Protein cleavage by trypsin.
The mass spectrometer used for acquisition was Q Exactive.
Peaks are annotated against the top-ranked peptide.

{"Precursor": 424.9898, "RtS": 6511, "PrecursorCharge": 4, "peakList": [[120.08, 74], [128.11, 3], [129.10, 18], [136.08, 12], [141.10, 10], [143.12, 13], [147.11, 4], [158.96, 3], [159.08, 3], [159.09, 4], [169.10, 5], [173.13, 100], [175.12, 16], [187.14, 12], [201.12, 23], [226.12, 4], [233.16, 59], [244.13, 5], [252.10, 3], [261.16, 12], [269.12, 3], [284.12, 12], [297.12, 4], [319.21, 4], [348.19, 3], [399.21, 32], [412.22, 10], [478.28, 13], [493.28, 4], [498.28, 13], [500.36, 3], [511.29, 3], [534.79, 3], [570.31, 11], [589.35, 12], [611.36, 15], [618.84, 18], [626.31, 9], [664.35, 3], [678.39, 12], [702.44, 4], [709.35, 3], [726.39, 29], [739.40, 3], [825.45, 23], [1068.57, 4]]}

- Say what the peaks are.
  y1+ (175.12), y3+ (399.21), y4+ (498.28), y5+ (611.36), y6+ (726.39), y7+ (825.45), y9+ (1068.57), y9++ (534.79), y10++ (570.31), y11++ (618.84), b2+ (201.12), b3+ (348.19), a2+ (173.13), internal-PA-CO (141.10), internal-PA (169.10), internal-LF-CO (233.16), internal-DK (244.13), internal-LF (261.16), internal-PAD (284.12), internal-PADK (412.22), internal-PADKV (511.29), internal-PADKVD (626.31), immonium F (120.08)

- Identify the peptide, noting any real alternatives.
  SLFIPADKVDLVSHR, 99%

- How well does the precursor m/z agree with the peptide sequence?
  Since the calculated m/z is 424.9900, the error works out to -0.4 ppm.

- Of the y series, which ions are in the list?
  y1, y3, y4, y5, y6, y7, y9, y10 and y11.